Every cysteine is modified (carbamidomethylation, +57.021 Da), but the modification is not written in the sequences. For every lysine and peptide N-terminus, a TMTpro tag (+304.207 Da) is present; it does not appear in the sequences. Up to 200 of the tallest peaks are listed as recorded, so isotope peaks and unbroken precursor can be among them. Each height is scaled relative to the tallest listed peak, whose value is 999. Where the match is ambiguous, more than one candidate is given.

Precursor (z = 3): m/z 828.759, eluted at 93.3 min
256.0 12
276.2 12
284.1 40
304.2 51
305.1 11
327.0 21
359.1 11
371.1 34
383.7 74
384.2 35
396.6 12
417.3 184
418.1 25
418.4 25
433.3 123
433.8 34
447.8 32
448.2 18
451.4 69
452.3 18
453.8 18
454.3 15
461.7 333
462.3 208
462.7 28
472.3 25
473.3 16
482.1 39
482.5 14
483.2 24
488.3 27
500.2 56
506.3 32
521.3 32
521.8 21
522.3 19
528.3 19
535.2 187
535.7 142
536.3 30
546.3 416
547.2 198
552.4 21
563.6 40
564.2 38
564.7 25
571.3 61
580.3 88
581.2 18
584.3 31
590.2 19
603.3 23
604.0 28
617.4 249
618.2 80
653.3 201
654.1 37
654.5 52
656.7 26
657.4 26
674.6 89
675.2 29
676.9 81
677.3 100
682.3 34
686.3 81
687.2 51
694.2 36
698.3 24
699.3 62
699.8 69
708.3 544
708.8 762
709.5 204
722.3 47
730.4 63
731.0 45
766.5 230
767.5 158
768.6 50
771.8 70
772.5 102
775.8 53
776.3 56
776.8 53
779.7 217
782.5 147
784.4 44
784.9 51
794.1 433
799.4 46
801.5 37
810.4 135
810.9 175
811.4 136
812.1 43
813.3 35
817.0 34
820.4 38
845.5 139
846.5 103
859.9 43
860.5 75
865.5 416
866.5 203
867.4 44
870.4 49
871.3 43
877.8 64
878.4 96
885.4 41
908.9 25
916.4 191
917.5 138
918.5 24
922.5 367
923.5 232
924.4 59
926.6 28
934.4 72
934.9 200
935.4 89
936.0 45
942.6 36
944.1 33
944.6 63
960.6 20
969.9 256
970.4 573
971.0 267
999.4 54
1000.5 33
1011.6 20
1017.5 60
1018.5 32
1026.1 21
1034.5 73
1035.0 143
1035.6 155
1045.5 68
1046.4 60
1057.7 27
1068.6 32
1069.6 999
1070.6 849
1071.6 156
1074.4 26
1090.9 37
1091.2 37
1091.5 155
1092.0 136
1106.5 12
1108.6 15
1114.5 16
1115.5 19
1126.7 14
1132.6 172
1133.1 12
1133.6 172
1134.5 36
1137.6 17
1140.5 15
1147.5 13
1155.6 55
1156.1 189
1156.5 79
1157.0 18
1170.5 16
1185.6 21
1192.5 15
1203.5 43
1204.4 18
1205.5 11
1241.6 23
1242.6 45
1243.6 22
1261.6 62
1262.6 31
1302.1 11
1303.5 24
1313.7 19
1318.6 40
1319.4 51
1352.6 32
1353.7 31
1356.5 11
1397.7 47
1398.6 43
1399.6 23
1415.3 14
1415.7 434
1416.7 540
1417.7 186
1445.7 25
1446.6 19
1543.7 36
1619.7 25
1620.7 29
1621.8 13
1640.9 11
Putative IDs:
1. SNFIVGFPGESEADLAELER, probability 0.99
Formula: C104[13C]7H171N25[15N]2O37
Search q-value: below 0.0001
Protein match: Ribosomal protein uS12 methylthiotransferase RimO (rimO, A0A291QH62)
Organism: Streptomyces formicae
Ions assigned:
304.2 y2
417.3 y3
546.3 y4
617.4 y5
730.4 y6
845.5 y7
916.4 y8
1045.5 y9
1132.6 y10
1261.6 y11
1318.6 y12
1415.7 y13
708.3 y13²⁺
1619.7 y15
810.4 y15²⁺
859.9 y16²⁺
506.3 b2
653.3 b3
766.5 b4
865.5 b5
433.3 b5²⁺
922.5 b6
461.7 b6²⁺
1069.6 b7
677.3 b10²⁺
878.4 b14²⁺
934.9 b15²⁺
970.4 b16²⁺
1035.0 b17²⁺
1091.5 b18²⁺
1156.1 b19²⁺
488.3 b2-H2O
811.4 b13-H2O²⁺
418.1 y3 M+1
547.2 y4 M+1
618.2 y5 M+1
866.5 b5 M+1
917.5 y8 M+1
923.5 b6 M+1
1070.6 b7 M+1
1262.6 y11 M+1
1620.7 y15 M+1

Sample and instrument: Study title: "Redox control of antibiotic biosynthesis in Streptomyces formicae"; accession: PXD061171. Biological source: Streptomyces formicae. Conditions of this sample: material: whole-cell biomass; medium: SFM agar; time: 5 days growth. Digestion: trypsin. Mass spectrometer Orbitrap Eclipse, fragmentation CID. The fragment scans are low resolution (about ±0.5 m/z).